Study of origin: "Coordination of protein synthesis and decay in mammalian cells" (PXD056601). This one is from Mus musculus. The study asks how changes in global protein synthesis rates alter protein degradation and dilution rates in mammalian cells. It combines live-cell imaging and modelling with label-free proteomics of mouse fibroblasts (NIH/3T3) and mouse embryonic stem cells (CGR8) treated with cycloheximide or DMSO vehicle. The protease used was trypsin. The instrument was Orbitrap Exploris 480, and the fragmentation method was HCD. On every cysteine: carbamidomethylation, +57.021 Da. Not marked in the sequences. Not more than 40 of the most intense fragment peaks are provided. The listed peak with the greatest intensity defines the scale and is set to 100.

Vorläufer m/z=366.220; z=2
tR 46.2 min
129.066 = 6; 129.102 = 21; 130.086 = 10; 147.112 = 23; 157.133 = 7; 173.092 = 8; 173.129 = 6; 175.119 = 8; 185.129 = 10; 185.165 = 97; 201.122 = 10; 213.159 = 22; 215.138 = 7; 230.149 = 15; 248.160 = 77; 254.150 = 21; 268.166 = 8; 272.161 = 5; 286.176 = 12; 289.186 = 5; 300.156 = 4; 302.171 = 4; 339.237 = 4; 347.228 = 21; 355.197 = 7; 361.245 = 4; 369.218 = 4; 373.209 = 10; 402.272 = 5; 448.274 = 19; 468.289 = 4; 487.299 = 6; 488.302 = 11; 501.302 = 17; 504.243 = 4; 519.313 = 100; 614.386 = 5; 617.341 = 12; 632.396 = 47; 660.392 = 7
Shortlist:
* AGEILTK - 0.99
Elemental formula: C32H58N8O11
Calculated monoisotopic mass: 730.4225 Da
Bonds covered: 5 of 6
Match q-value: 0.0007
Neutral mass: 730.425 Da
Assignments:
y1 147.112
y2 248.160
y3 361.245
y6 660.392
b2 129.066
y1-H2O 129.102
y1-NH3 130.086
y2-H2O 230.149
internal GEI 300.156